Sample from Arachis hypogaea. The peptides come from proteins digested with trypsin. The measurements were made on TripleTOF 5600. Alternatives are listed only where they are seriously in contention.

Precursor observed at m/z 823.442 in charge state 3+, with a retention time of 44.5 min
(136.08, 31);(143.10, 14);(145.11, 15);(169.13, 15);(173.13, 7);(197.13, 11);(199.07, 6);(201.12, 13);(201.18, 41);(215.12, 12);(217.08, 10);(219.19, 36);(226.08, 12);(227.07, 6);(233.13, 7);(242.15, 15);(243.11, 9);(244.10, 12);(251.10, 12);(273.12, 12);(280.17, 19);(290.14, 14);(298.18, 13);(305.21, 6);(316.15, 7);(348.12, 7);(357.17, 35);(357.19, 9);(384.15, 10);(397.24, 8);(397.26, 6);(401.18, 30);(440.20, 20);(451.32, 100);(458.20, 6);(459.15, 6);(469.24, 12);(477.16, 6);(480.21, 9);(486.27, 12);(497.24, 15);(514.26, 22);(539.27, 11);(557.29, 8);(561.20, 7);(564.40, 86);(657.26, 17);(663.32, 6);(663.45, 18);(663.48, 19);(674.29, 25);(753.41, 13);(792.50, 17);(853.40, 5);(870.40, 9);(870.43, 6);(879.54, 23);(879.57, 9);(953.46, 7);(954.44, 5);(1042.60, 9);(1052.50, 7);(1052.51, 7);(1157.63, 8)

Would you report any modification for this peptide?
Yes, it is modified: carbamidomethylation on C6 and an iTRAQ 8-plex tag on K19.

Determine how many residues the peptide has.
Number of residues: 19.

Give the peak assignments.
y1 at 451.32 | y2 at 564.40 | y3 at 663.48 | y4 at 792.50 | y5 at 879.54 | y6 at 1042.60 | y7 at 1157.63 | b3 at 273.12 | b4 at 401.18 | b5 at 514.26 | b6 at 674.29 | b8 at 870.40 | b4-NH3 at 384.15 | b5-NH3 at 497.24 | b6-NH3 at 657.26 | b8-NH3 at 853.40 | b9-H2O at 953.46 | b9-NH3 at 954.44 | b10-H2O at 1052.51 | a5 at 486.27 | internal-VT-CO at 173.13 | internal-VT at 201.12 | internal-SE at 217.08 | internal-QI at 242.15 | internal-YS at 251.10 | internal-PVT at 298.18 | internal-SEV at 316.15 | imm. Y at 136.08

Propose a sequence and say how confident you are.
TGNQIC(cam)PVTVLQDYSEVIK(itraq8)
Match confidence: 99%

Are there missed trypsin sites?
Missed sites: 0.